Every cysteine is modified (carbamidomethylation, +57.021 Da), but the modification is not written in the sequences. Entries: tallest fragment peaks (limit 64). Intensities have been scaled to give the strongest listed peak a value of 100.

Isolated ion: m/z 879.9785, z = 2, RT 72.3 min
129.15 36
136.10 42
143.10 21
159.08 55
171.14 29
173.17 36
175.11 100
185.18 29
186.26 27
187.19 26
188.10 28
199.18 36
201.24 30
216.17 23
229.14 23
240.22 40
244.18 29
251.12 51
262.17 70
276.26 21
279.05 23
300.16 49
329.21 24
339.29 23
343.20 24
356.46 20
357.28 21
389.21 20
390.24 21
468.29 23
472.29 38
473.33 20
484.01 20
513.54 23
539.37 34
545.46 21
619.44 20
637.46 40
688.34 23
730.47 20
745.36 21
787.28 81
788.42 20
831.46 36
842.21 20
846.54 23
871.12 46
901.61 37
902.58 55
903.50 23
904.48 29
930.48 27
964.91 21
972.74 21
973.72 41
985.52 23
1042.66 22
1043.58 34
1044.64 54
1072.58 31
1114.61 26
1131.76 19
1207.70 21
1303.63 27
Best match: SVLGEAAAIVYGRPAER, very likely
Modifications: none | Theoretical neutral mass: 1757.9424 Da | Precursor mass error: +0.0 ppm | Share of listed intensity explained: 33% | Backbone bonds with an ion: 6 of 16 | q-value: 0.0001 | Source protein: UDP-N-acetylmuramoyl-L-alanyl-D-glutamate--2,6-diaminopimelate ligase (murE, A0R021) | Location: 109-125 | Taxon: Mycolicibacterium smegmatis | Order not shown by the fragments: S1-V2, A6-R13, P14-E16
Ion assignments:
129.15 36 n/a
136.10 42 Y immonium
143.10 21 n/a
159.08 55 a2
171.14 29 n/a
173.17 36 n/a
175.11 100 y1
185.18 29 n/a
186.26 27 n/a
187.19 26 n/a
188.10 28 n/a
199.18 36 n/a
201.24 30 n/a
216.17 23 n/a
229.14 23 n/a
240.22 40 n/a
244.18 29 n/a
251.12 51 n/a
262.17 70 n/a
276.26 21 n/a
279.05 23 n/a
300.16 49 b3
329.21 24 a4
339.29 23 b4-H2O
343.20 24 n/a
356.46 20 n/a
357.28 21 b4
389.21 20 n/a
390.24 21 n/a
468.29 23 b5-H2O
472.29 38 y4
473.33 20 n/a
484.01 20 n/a
513.54 23 n/a
539.37 34 b6-H2O
545.46 21 n/a
619.44 20 n/a
637.46 40 y12++
688.34 23 n/a
730.47 20 y14++
745.36 21 n/a
787.28 81 y15++
788.42 20 n/a
831.46 36 n/a
842.21 20 n/a
846.54 23 n/a
871.12 46 prec-H2O++
901.61 37 n/a
902.58 55 n/a
903.50 23 n/a
904.48 29 n/a
930.48 27 y8-NH3
964.91 21 n/a
972.74 21 n/a
973.72 41 n/a
985.52 23 n/a
1042.66 22 y9-H2O
1043.58 34 n/a
1044.64 54 n/a
1072.58 31 n/a
1114.61 26 n/a
1131.76 19 y10 or b12
1207.70 21 n/a
1303.63 27 n/a

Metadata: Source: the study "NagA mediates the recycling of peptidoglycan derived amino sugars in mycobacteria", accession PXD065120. The sample under study is from Mycolicibacterium smegmatis. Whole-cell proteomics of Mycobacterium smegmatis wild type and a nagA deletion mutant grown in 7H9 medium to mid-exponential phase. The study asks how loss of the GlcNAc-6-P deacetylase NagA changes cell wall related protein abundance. The sample: material: whole cells; medium: Middlebrook 7H9; time: mid-exponential phase (OD600 0.8); genotype: wild type. Proteins were cut into peptides with trypsin. Instrument of acquisition: Orbitrap Fusion. Fragment m/z values are accurate only to about 0.5.